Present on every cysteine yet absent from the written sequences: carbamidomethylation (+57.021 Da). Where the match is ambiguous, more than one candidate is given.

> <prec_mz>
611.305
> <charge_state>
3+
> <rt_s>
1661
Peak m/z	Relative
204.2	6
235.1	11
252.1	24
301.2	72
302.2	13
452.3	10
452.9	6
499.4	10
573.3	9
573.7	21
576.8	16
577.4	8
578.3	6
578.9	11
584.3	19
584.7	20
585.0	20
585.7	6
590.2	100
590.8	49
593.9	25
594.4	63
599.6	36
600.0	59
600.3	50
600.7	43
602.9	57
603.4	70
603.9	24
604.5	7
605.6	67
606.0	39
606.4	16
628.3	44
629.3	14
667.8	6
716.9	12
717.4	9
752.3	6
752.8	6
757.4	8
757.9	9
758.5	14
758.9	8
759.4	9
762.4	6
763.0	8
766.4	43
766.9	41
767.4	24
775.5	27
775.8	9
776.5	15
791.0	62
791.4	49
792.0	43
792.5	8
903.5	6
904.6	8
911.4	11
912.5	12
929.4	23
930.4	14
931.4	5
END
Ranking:
* NHGM(+15.99)GDTSIKFEVVPGK, 99%
Modifications: oxidation on M4
Formula: C79H126N22O26S
Explained intensity: 36%
Cleavages seen: 8 of 16
Protein match: Microprocessor complex subunit DGCR8 (DGCR8, Q8WYQ5)
Position in protein: 631-647
Taxon: Homo sapiens
Precursor neutral mass: 1830.893 Da
Peak labels: 204.2 y2 | 235.1 b2-17 | 252.1 b2 | 301.2 y3 | 452.3 y8^2 | 499.4 y5 | 593.9 b11-18^2 or y11-18^2 | 602.9 y11^2 or b11^2 | 605.6 precursor-18^3 | 628.3 y6 or b6 | 716.9 b13^2 | 757.4 b14-18^2 or y7-18 | 758.5 y7-17 | 762.4 y14^2 | 766.4 b14^2 | 775.5 y7 | 791.0 y15^2 | 903.5 y8 | 911.4 b9-18 | 929.4 b9 | 930.4 b9+i

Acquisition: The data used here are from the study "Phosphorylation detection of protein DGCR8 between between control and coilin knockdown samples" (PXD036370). Organism of origin: Homo sapiens. Conditions of this sample: material: DGCR8 protein gel band; genotype: coilin knockdown; extract: in-gel tryptic digest. The protease used was trypsin. The instrument in this experiment was Orbitrap Fusion; ions were fragmented by CID. Fragment masses are of low resolution, good to about 0.5 m/z.